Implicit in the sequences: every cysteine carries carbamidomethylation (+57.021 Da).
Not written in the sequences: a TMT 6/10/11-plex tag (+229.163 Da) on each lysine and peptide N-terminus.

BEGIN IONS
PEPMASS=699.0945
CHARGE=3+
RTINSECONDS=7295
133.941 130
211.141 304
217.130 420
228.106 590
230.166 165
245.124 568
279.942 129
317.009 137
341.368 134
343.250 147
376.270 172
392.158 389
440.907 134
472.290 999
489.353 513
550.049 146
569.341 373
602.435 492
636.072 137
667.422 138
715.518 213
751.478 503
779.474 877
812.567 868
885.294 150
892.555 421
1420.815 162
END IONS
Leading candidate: LEPPLIPFM(+15.99)PLLIK
Chance of being right: 0.99
Mods: oxidation on M9
Precursor mass error: -15.1 ppm
Bonds covered: 10 of 13
Protein match: Rap guanine nucleotide exchange factor 4 (Rapgef4, Q9EQZ6)
Location: 916-929
Organism: Mus musculus
Precursor neutral mass: 2094.262 Da
Order not fixed by the main ion series: P4-L5, P7-M9
Fragment ions: 211.141 int. PL, 217.130 int. PF-CO, 230.166 tag ion, 245.124 int. PF, 343.250 b1, 376.270 y1, 392.158 int. PFM(+15.99), 472.290 b2, 489.353 y2, 569.341 b3, 602.435 y3, 715.518 y4, 751.478 a5, 779.474 b5, 812.567 y5, 892.555 b6

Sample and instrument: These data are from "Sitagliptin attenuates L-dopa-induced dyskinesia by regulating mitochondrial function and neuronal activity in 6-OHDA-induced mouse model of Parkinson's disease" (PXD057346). Organism(s): Mus musculus. Conditions of this sample: run type: fraction series; material: striatum; mixed conditions: vehicle + L-dopa and sitagliptin + L-dopa; fraction: fraction 09. Digest: trypsin. Fragmentation: HCD; instrument: Orbitrap Exploris 240.